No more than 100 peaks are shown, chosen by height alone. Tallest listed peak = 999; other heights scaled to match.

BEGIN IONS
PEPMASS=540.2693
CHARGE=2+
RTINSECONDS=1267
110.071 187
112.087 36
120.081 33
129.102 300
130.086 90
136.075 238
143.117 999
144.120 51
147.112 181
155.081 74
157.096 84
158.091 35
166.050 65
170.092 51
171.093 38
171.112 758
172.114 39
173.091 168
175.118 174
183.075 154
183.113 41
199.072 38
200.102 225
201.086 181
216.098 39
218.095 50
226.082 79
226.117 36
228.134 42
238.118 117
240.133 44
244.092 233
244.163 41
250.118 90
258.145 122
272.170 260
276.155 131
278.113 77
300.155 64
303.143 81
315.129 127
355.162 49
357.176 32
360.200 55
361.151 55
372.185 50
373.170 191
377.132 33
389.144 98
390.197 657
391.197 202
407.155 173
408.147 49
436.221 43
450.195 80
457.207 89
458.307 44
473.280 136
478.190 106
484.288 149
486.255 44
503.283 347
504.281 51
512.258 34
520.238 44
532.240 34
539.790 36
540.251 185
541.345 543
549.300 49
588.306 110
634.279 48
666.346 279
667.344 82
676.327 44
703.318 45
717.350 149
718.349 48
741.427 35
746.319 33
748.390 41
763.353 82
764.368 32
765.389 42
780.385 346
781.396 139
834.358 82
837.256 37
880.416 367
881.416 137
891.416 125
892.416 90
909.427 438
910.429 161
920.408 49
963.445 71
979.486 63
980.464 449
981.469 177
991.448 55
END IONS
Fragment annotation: a2 = 143.12, b2 = 171.11, y3 = 390.20, y8 = 980.46, y7 = 909.43, y4 = 503.28, y6 = 780.39, y1-H2O = 129.10, y5 = 666.35, imm(Y) = 136.08, internal EN = 244.09, internal NYI = 391.20, y3-NH3 = 373.17, internal AE = 201.09, y1 = 147.11, y8 13C = 981.47, internal ENY = 407.16, internal AE-CO = 173.09, y7 13C = 910.43, internal AE-H2O = 183.08, y6 13C = 781.40, y2 = 276.16, internal AEN = 315.13, y7-H2O = 891.42, y2-H2O = 258.15, internal AENY = 478.19, internal ENY-H2O = 389.14, internal NY-CO = 250.12, y1-NH3 = 130.09, y7-H2O 13C = 892.42, y5 13C = 667.34, y6-NH3 = 763.35, internal EN-H2O = 226.08, internal NY = 278.11, y8-NH3 = 963.45, b3 = 300.16, y4 13C = 504.28, a2 13C = 144.12, y3-H2O = 372.19, internal ENYI = 520.24, y4-NH3 = 486.26, internal IN = 228.13, b2 13C = 172.11, internal EN-CO = 216.10, internal INE = 357.18
Best hit: VAENYINEK [99%]
Precursor mass error: -5.0 ppm
Neutral mass: 1078.524 Da
Stretches of unproven order: none
Likely co-fragmented peptide: AQYEDIANR [z=2] - y1 = 175.12, b2 = 200.10, y3 = 360.20, y4 = 473.28, y5 = 588.31, y6 = 717.35, y7 = 880.42

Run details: Protein digestion was performed with trypsin. Which instrument and fragmentation? Orbitrap Exploris 480 and HCD.